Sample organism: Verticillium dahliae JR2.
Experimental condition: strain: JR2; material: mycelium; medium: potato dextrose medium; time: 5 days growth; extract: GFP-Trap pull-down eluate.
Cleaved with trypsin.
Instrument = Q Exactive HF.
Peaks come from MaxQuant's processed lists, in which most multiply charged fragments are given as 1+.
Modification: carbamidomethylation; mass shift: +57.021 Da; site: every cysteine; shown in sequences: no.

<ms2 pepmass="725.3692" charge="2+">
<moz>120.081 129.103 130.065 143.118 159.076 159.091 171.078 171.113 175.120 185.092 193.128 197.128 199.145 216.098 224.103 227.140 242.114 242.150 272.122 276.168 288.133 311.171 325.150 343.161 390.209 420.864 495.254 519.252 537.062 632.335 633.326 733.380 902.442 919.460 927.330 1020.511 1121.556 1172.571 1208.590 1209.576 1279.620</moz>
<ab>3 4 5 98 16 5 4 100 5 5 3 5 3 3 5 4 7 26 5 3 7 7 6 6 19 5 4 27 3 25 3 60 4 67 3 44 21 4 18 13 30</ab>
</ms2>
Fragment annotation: y1+ (175.120); y2+ (276.168); y3+ (390.209); y4+ (519.252); y5+ (632.335); y6+ (733.380); y7+ (919.460); y8+ (1020.511); y9+ (1121.556); y10+ (1208.590); y11+ (1279.620); b2+ (171.113); b3+ (242.150); y7-NH3+ (902.442); b4-H2O+ (311.171); a2+ (143.118); int(AS) (159.076); int(NT) (216.098); int(TW) (288.133); immonium W (159.091)
Rank 1: AVASTTWTIENTR
Assignment confidence: 99%
Mods: none | Molecular formula: C62H100N18O22 | Monoisotopic mass: 1448.7260 Da | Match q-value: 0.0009 | From protein: Small secreted protein (BJF96_g6691, A0A2J8D9Z8) | Observed mass: 1448.724 Da